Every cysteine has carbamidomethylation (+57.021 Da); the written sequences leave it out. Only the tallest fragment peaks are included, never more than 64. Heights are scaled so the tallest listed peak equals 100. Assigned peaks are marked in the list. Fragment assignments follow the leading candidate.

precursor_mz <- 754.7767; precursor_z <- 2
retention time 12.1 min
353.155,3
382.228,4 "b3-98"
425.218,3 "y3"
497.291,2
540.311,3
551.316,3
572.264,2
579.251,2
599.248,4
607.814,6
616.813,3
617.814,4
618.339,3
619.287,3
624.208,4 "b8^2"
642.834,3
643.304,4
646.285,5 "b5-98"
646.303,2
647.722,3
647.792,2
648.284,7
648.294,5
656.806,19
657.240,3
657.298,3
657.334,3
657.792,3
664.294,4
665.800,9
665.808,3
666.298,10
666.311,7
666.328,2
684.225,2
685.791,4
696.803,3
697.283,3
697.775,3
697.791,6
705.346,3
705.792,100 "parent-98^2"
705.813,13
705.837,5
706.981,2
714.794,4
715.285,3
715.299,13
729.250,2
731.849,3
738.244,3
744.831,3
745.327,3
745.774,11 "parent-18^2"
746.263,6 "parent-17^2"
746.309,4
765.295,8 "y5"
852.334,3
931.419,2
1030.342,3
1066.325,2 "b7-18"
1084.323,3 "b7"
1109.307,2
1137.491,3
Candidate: RRS[Phospho]PS[Phospho]PY[Phospho]YSR
ID confidence: outside chance, 20%
Lower-ranked matches: RRS[Phospho]PS[Phospho]PYY[Phospho]SR [outside chance, 15%]
Measured neutral mass: 1507.539 Da

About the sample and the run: The sample was taken from Homo sapiens. Experimental condition: strain: HEK293T; material: cell lysate; extract: TiO2 phosphopeptide enrichment. Proteins were subjected to digestion with trypsin.